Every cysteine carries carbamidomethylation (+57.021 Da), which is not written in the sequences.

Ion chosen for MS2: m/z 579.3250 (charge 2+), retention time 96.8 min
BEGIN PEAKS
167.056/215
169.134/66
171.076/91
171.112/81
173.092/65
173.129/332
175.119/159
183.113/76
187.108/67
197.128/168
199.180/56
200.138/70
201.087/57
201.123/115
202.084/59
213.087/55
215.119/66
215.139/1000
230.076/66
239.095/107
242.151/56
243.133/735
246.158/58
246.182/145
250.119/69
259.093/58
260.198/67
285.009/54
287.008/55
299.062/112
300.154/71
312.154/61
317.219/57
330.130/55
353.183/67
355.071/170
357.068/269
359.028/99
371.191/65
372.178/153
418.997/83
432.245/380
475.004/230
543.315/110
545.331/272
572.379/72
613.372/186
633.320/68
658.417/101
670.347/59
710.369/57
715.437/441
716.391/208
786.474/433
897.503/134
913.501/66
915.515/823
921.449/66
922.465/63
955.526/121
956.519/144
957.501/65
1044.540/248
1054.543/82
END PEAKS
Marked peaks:
246.182: y2
432.245: y4
545.331: y5
658.417: y6
715.437: y7
786.474: y8
915.515: y9
243.133: b2
372.178: b3
897.503: y9-H2O
215.139: a2
171.112: int. GL
173.092: int. EA-CO
201.087: int. EA
242.151: int. AGL
259.093: int. EE
300.154: int. LGE
330.130: int. EEA
371.191: int. EAGL
Suggested sequence: LEEAGLLGEVK
Chance of being right: 99%
Mods: none
Monoisotopic mass: 1156.6340 Da
Precursor mass error: +1.3 ppm
Matched intensity: 51%
Cleavages seen: 7 of 10
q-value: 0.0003
Neutral mass: 1156.635 Da

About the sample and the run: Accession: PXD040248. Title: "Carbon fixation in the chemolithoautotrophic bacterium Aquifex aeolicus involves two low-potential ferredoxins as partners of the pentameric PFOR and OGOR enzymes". Organism: Aquifex aeolicus. Recorded for this sample: strain: VF5; material: cells; medium: SME mineral medium with thiosulfate under H2/CO2; time: late exponential phase; extract: total protein extract (5% SDS), S-Trap digestion. The digest was prepared with trypsin. Precursors were fragmented using HCD; instrument: Q Exactive.